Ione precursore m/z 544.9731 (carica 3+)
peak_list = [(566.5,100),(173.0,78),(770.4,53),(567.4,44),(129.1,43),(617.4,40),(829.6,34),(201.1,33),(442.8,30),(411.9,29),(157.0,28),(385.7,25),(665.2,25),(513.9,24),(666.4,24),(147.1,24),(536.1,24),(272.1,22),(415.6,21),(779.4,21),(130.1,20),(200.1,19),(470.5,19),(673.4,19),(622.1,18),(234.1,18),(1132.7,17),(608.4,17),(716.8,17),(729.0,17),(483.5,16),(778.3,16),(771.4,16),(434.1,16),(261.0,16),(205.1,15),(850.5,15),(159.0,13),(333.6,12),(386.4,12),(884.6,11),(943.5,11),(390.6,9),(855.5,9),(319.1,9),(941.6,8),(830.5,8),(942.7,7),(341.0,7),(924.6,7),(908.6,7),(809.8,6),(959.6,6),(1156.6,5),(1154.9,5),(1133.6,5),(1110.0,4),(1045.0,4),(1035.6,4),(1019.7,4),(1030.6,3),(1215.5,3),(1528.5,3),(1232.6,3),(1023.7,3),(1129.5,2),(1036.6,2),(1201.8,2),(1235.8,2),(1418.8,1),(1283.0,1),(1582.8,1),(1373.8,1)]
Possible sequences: {"SLAQTPGQGKVPPGPAK": "99%"}
Elemental formula: C72H121N21O22; Error: -1.2 ppm; Explained intensity: 40%; Cleavages seen: 8 of 16; Source protein: Protein piccolo (Pclo, Q9QYX7); Location: 328-344; Residues the ladder does not order: S1-L2, G7-Q8, G9-K10, V11-A16
Explained peaks:
* 129.1 = y1-18
* 147.1 = y1
* 173.0 = a2
* 200.1 = y2-18
* 201.1 = b2
* 272.1 = b3
* 411.9 = b9-18^2 or y13^3
* 566.5 = y6 or y12^2
* 608.4 = y13-18^2
* 617.4 = y13^2
* 665.2 = y7
* 716.8 = y15^2
* 850.5 = y9
* 1035.6 = y11
* 1036.6 = y11 iso1
* 1132.7 = y12
* 1133.6 = y12 iso1

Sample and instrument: Sample origin: Mus musculus. The sample: strain: Swiss; material: brain synaptic membrane fraction; time: postnatal day 15. The protease used was trypsin. How were the spectra acquired? On Orbitrap Fusion, using HCD. MS2 resolution: low (0.5 m/z tolerance).